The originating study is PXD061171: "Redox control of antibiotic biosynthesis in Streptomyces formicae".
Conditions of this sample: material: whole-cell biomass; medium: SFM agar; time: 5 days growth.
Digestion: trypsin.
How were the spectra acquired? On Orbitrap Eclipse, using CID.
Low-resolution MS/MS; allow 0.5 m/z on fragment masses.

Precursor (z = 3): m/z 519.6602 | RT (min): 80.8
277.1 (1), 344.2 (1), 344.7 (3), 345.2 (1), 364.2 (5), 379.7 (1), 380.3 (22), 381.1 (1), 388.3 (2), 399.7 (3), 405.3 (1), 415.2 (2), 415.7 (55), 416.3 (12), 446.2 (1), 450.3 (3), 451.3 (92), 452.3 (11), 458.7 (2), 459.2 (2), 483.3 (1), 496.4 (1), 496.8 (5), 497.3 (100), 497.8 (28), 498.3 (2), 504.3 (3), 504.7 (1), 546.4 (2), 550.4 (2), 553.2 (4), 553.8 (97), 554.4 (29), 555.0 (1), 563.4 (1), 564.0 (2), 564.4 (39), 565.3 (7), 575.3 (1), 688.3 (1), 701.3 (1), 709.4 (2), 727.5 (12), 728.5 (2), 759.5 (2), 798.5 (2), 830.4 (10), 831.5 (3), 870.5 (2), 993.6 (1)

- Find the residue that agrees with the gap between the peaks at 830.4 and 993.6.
  The interval measures 163.2 and matches tyrosine (Y), residue mass 163.1.

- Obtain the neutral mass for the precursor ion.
  Applying (m/z − 1.00728) × 3 yields 1555.959 Da.

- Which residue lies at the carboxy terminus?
  Lysine, i.e. K.

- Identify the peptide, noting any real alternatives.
  1. (tmtpro)-AAAGLAAYLK(tmtpro) (0.99)

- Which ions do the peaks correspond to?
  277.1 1 ?
344.2 1 ?
344.7 3 b5(2+)
345.2 1 ?
364.2 5 y3(2+)
379.7 1 ?
380.3 22 b6(2+)
381.1 1 ?
388.3 2 ?
399.7 3 y4(2+)
405.3 1 ?
415.2 2 ?
415.7 55 b7(2+)
416.3 12 ?
446.2 1 ?
450.3 3 ?
451.3 92 y1
452.3 11 y1 isotope
458.7 2 ?
459.2 2 ?
483.3 1 ?
496.4 1 ?
496.8 5 ?
497.3 100 b8(2+)
497.8 28 ?
498.3 2 ?
504.3 3 ?
504.7 1 ?
546.4 2 ?
550.4 2 ?
553.2 4 ?
553.8 97 b9(2+)
554.4 29 ?
555.0 1 ?
563.4 1 ?
564.0 2 ?
564.4 39 y2
565.3 7 y2 isotope
575.3 1 ?
688.3 1 ?
701.3 1 ?
709.4 2 ?
727.5 12 y3
728.5 2 y3 isotope
759.5 2 b6
798.5 2 y4
830.4 10 b7
831.5 3 b7 isotope
870.5 2 ?
993.6 1 b8

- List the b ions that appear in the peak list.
  b5, b6, b7, b8 and b9.